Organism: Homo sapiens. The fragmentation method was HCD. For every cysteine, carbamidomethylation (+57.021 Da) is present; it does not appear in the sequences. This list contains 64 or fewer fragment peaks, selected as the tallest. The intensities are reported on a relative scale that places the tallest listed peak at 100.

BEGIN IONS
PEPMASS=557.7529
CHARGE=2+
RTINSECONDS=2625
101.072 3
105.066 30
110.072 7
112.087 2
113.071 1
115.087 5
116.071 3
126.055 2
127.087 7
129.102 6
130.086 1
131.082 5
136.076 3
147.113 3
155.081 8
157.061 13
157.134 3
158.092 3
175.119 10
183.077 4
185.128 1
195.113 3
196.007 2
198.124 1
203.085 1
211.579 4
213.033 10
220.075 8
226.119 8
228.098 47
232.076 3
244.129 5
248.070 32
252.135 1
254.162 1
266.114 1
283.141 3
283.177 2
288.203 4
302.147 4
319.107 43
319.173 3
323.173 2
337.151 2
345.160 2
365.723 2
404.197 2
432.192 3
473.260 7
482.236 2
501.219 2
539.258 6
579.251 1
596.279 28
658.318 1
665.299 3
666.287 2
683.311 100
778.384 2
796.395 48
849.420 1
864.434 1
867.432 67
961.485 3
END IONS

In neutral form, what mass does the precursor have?
It is 1113.491 Da, since (m/z − 1.00728) × 2 gives that value.

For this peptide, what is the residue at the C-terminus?
Arginine, R.

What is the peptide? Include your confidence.
SCAISGGYGSR (confidence 99%)

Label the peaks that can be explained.
112.087: imm(R-NH3), 136.076: imm(Y), 157.134: int. AI-CO, 158.092: y1-NH3, 175.119: y1, 185.128: int. AI, 220.075: a2, 232.076: int. CA, 248.070: b2, 302.147: y3-NH3, 319.107: b3, 319.173: y3, 345.160: int. CAI, 404.197: a4, 432.192: b4, 482.236: y4, 539.258: y5, 579.251: y6-NH3, 596.279: y6, 665.299: y7-H2O, 666.287: y7-NH3, 683.311: y7, 778.384: y8-H2O, 796.395: y8, 849.420: y9-H2O, 867.432: y9